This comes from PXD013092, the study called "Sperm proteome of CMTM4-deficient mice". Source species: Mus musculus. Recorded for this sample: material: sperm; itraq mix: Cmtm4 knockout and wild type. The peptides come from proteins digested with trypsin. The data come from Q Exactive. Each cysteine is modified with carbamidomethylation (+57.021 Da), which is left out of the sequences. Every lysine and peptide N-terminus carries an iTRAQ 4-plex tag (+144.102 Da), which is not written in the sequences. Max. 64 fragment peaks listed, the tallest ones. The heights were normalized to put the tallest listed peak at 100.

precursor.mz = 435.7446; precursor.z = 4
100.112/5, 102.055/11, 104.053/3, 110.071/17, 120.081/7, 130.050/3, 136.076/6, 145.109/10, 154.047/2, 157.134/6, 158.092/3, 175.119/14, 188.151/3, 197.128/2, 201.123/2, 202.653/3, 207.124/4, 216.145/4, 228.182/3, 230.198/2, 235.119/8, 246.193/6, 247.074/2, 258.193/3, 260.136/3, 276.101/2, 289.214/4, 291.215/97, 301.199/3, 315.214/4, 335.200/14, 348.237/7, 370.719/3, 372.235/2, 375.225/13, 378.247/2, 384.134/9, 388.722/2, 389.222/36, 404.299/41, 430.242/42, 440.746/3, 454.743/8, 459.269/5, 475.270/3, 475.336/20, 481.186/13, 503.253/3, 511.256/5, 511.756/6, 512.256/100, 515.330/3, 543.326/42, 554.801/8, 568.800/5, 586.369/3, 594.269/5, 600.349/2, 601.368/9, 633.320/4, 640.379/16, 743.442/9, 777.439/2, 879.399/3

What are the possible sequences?
AVDIPHMDIEALK, 0.99

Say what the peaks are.
102.055 Imm-E; 104.053 Imm-M; 110.071 Imm-H; 145.109 whole tag; 188.151 a1; 202.653 y2++; 207.124 internal PH-CO; 216.145 b1; 235.119 internal PH; 247.074 internal MD; 291.215 y1; 315.214 b2; 384.134 internal HMD; 389.222 b6++; 404.299 y2; 430.242 b3; 454.743 b7++; 475.336 y3; 481.186 internal PHMD; 503.253 b8-H2O++; 512.256 b8++; 515.330 a4; 543.326 b4; 568.800 b9++; 586.369 y4-H2O; 594.269 internal PHMDI; 633.320 b10++; 640.379 b5; 777.439 b6

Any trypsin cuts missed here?
Zero missed sites.

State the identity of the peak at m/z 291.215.
Ion y1 is the peak at m/z 291.215: the last residue (K), charge 1+.

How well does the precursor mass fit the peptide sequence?
From the calculated m/z, 435.7456, an error of -2.2 ppm follows.

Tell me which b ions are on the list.
b1, b2, b3, b4, b5, b6, b7, b8, b9 and b10.